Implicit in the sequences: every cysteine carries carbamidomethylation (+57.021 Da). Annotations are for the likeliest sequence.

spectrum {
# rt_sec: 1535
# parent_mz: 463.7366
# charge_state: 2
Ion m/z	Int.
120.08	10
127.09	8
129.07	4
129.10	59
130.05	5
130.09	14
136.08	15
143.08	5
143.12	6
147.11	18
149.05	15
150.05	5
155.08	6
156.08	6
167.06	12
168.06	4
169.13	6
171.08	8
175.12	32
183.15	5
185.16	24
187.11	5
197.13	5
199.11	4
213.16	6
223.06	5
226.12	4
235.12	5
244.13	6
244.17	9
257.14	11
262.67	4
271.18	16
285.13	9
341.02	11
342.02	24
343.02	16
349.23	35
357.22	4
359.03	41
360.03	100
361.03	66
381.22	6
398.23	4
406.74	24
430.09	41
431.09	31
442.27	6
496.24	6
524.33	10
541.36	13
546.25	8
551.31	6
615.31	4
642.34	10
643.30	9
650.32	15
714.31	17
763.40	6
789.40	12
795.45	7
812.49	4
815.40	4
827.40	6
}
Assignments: 147.11 -> y1 +K, 381.22 -> y3 +PH, 642.34 -> y6 +GFG, 789.40 -> y7 +F, 285.13 -> b2 +HF, 546.25 -> b5 +GFG, 643.30 -> b6 +P, 129.10 -> y1-H2O, 130.09 -> y1-NH3, 257.14 -> a2, 615.31 -> a6, 120.08 -> imm(F)
Peptide call: HFGFGPHK
Reliability: very likely, 90%
Competing matches: none in contention
PTMs: none
Molecular formula: C45H59N13O9
Calculated mass: 925.4559 Da
Neutral mass: 925.459 Da
Order not fixed by the main ion series: G3-G5

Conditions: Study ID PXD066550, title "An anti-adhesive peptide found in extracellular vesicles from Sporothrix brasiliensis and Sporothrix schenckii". Species of origin: Sporothrix sp. Peptides were produced with trypsin as the protease. The measurements used Orbitrap Exploris 480 as the mass spectrometer and HCD for fragmentation.